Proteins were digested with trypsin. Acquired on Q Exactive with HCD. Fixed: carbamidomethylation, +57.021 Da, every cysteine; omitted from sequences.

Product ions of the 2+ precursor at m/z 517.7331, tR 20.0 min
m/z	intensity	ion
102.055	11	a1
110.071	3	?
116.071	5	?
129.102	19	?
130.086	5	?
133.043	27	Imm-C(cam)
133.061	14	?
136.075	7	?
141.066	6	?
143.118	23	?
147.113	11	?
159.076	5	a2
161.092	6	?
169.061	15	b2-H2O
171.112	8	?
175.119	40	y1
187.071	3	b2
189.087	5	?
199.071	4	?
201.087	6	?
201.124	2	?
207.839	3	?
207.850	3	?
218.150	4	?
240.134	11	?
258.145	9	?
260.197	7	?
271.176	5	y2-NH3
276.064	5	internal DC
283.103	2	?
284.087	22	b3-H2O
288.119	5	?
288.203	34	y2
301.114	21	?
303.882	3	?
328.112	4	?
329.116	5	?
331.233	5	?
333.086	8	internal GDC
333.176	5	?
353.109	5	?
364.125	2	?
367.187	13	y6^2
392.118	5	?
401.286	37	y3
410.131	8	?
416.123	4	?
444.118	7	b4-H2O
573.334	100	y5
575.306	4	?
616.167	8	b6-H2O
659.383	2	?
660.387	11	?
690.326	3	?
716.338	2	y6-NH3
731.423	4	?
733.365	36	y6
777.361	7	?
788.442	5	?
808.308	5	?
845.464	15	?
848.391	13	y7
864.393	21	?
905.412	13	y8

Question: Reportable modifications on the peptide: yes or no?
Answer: No, there is none to report.

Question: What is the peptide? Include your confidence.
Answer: EGDCGDILR
ID confidence: 0.99

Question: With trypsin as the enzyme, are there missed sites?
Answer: No site was missed.

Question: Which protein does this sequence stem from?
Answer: Thialysine N-epsilon-acetyltransferase (SAT2, Q96F10), residues 11 to 19.

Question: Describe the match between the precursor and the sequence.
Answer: The m/z should be 517.7322 in theory, so the error is +1.7 ppm.